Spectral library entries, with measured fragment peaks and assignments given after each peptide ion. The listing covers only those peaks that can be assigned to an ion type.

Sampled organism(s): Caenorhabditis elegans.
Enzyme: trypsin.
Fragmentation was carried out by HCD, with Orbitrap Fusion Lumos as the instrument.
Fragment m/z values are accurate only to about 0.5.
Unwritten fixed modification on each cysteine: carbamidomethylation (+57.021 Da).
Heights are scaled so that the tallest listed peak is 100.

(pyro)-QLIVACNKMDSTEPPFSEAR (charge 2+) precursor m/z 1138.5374
BEGIN PEAKS
246.2 9 y2
310.3 5 a3
338.2 15 b3
409.2 7 a4
437.3 21 b4
462.3 8 y4
508.4 16 b5
706.3 10 y6
747.9 4 y13^2
803.4 100 y7
805.0 8 y14^2
884.9 7 y15^2
920.4 11 y16^2
969.9 10 y17^2
1026.5 4 y18^2
1033.4 6 y9
1034.3 4 y9 iso1
1041.5 6 b9
1120.5 29 y10
1129.8 31 parent-H2O^2
1156.5 15 b10
1235.5 17 y11
1236.5 5 y11 iso1
END PEAKS
Estimated confidence: 99%

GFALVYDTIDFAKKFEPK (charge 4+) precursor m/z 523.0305
BEGIN PEAKS
205.1 28 b2
226.1 7 y2-H2O
244.2 38 y2
276.1 31 b3
389.3 11 b4
460.3 5 a5
488.4 13 b5
497.9 7 y8^2
520.4 4 y4
555.5 34 y9^2
612.1 30 y10^2
662.3 24 y11^2
711.1 16 y12-H2O^2
720.1 81 y12^2
792.5 20 y13-H2O^2
801.6 100 y13^2
842.2 8 y14-H2O^2
847.5 6 y7
851.2 42 y14^2
994.6 6 y8
1109.6 12 y9
1110.6 6 y9 iso1
END PEAKS
Estimated confidence: 99%

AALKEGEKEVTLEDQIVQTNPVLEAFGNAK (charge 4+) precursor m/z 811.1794
BEGIN PEAKS
228.1 10 a3
389.2 11 y4
523.6 52 y10^2
528.6 10 b10^2
536.4 17 y5
548.2 8 b15^3
578.9 9 b11^2
607.4 20 y6
608.4 6 y6 iso1
619.0 16 b17^3
635.7 12 b12^2
695.2 16 b19^3 or y13^2
700.2 22 b13^2
718.4 8 y7-H2O
736.4 41 y7
737.5 8 y7 iso1
757.6 15 b14^2
821.5 65 b15^2
849.5 71 y8
850.5 25 y8 iso1
878.3 100 b16^2
927.9 67 b17^2
948.5 15 y9
949.7 6 y9 iso1
991.9 28 b18^2
1033.0 13 b19-H2O^2 or b29^3
1042.4 12 b19^2
1045.5 84 y10
1046.5 35 y10 iso1
1055.6 11 b10
1099.5 40 b20^2
1159.5 10 y11
1160.6 8 y11 iso1
1260.7 9 y12
END PEAKS
Estimated confidence: 99%

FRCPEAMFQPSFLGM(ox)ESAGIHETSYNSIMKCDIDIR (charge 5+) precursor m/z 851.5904
BEGIN PEAKS
276.1 17 a2
288.3 60 y2
304.2 9 b2
381.3 9 b6^2
520.4 10 b8^2
584.3 8 b9^2
690.5 12 b5
761.4 23 b6
762.4 10 b6 iso1
764.4 9 y12^2
791.3 9 y6
881.9 40 y23^3
892.4 41 b7
908.4 25 b15^2
991.6 20 y16^2 or y26-H2O^3
1030.3 100 y27^3
1050.4 10 y8
1076.9 18 y18^2
1155.7 12 y20^2
1167.5 12 b9
1220.5 15 y21^2
END PEAKS
Estimated confidence: 85%

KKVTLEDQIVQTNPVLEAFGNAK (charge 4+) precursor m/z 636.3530
BEGIN PEAKS
372.3 5 y4-NH3
389.3 10 y4
471.9 6 b8^2
523.3 12 y10^2
528.5 21 b9^2
536.4 15 y5
578.1 19 b10^2
607.4 23 y6
608.4 7 y6 iso1
642.3 27 b11^2
683.5 19 b12-H2O^2
692.5 17 b12^2
736.4 29 y7
740.6 30 b13-H2O^2
749.7 100 b13^2
797.9 10 b14^2
847.5 8 b15^2
849.4 55 y8
850.4 31 y8 iso1
1045.5 8 y10
1046.4 6 y10 iso1
END PEAKS
Estimated confidence: 99%